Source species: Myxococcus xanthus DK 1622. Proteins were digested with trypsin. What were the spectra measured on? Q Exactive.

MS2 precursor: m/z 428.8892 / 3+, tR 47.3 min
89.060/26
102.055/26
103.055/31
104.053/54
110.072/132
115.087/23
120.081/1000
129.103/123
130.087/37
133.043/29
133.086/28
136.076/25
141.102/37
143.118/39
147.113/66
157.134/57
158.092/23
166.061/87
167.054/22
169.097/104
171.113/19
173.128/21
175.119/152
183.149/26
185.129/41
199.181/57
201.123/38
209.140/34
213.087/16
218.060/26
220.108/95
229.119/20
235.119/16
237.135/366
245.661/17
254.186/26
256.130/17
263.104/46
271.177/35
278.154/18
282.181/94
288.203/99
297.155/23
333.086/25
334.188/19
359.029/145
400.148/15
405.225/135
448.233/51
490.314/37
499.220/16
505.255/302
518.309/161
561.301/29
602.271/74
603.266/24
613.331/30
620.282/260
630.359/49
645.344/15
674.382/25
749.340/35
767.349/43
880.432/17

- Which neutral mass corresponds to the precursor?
  1283.646 Da, calculated as (m/z − 1.00728) × 3.

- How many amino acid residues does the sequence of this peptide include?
  11 residues.

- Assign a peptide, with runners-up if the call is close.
  VHPALFDGC(cam)LR (0.99)

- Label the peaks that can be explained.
  175.119,y1
288.203,y2
448.233,y3
505.255,y4
620.282,y5
767.349,y6
880.432,y7
237.135,b2
334.188,b3
405.225,b4
518.309,b5
158.092,y1-NH3
271.177,y2-NH3
602.271,y5-H2O
749.340,y6-H2O
209.140,a2
490.314,a5
141.102,int(PA-CO)
157.134,int(AL-CO)
169.097,int(PA)
185.129,int(AL)
218.060,int(GC(cam))
235.119,int(HP)
263.104,int(FD)
282.181,int(PAL)
333.086,int(DGC(cam))
110.072,H immonium
120.081,F immonium
133.043,C(cam) immonium

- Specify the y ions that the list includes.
  y1, y2, y3, y4, y5, y6 and y7.

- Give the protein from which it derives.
  Polyketide synthase type I (MXAN_4298, Q1D4F0), residues 1124 to 1134.

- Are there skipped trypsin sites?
  Count: 0.

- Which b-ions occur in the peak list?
  b2, b3, b4 and b5.